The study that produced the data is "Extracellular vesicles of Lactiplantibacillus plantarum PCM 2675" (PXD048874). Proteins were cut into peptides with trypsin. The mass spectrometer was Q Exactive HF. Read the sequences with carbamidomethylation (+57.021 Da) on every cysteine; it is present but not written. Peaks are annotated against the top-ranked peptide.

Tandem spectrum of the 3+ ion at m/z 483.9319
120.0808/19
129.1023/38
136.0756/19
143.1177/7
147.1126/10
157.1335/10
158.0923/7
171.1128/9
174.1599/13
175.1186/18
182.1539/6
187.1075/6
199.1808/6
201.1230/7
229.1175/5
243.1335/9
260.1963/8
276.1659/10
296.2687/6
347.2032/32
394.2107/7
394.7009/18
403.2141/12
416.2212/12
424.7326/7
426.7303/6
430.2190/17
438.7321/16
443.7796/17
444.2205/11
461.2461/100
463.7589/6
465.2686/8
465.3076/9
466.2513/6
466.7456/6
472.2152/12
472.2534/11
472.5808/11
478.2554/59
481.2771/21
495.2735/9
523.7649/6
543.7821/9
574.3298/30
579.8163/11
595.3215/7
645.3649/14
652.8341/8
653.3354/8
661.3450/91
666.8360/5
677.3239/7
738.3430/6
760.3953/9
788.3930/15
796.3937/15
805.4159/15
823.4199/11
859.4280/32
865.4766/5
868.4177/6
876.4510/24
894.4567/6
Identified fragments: 175.12 y(1), 276.17 y(2), 347.20 y(3), 461.25 y(4), 574.33 y(5), 645.36 y(6), 760.40 y(7), 579.82 y(10)++, 661.35 y(11)++, 805.42 b(6), 403.21 b(6)++, 876.45 b(7), 438.73 b(7)++, 495.27 b(8)++, 158.09 y(1)-NH3, 444.22 y(4)-NH3, 652.83 y(11)-NH3++, 788.39 b(6)-NH3, 394.21 b(6)-H2O++, 394.70 b(6)-NH3++, 859.43 b(7)-NH3, 430.22 b(7)-NH3++, 543.78 b(9)-NH3++, 478.26 parent-NH3+++, 243.13 int(IE), 136.08 immonium Y, 653.34 y(11)-NH3++ M+1
Suggested sequence: KYRIEDALNATR (99%)
Modified residues: none; Calculated monoisotopic mass: 1448.7736 Da; Cleavages seen: 9 of 11; Residues whose order the peaks leave open: R3-E5